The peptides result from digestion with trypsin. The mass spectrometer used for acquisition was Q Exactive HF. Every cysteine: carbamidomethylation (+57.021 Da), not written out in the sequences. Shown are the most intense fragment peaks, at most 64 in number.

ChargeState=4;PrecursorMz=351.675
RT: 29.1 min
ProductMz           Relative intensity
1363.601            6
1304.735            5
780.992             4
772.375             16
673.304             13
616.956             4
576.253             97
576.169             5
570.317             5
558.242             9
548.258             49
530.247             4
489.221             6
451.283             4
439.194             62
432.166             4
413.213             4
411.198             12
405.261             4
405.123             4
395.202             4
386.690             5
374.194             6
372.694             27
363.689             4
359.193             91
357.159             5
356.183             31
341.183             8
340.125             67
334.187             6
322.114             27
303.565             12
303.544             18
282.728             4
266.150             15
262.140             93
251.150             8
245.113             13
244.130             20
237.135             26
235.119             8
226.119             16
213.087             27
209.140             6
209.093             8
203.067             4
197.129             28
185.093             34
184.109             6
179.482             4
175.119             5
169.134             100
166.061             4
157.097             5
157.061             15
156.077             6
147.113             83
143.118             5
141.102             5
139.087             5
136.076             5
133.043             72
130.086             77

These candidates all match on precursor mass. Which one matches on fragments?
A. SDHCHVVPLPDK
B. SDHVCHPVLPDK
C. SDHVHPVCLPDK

Best fit: C
Per candidate, the matched b and y ions number 5 for A, 6 for B and 10 for C.

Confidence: firm
What each peak is: 130.086 (y1-NH3); 133.043 (C(cam) immonium); 147.113 (y1); 169.134 (internal PV-CO); 185.093 (internal PD-CO); 197.129 (internal PV); 203.067 (b2); 209.140 (internal HV-CO); 213.087 (internal PD); 235.119 (internal HP); 237.135 (internal HV); 244.130 (y2-H2O); 245.113 (y2-NH3); 262.140 (y2); 322.114 (b3-H2O); 334.187 (internal VHP); 340.125 (b3); 341.183 (y3-H2O); 357.159 (internal PVC); 359.193 (y3); 374.194 (internal HVH); 386.690 (b7++); 411.198 (a4); 439.194 (b4); 489.221 (internal DHVH); 548.258 (a5); 558.242 (b5-H2O); 576.253 (b5); 673.304 (b6); 772.375 (b7)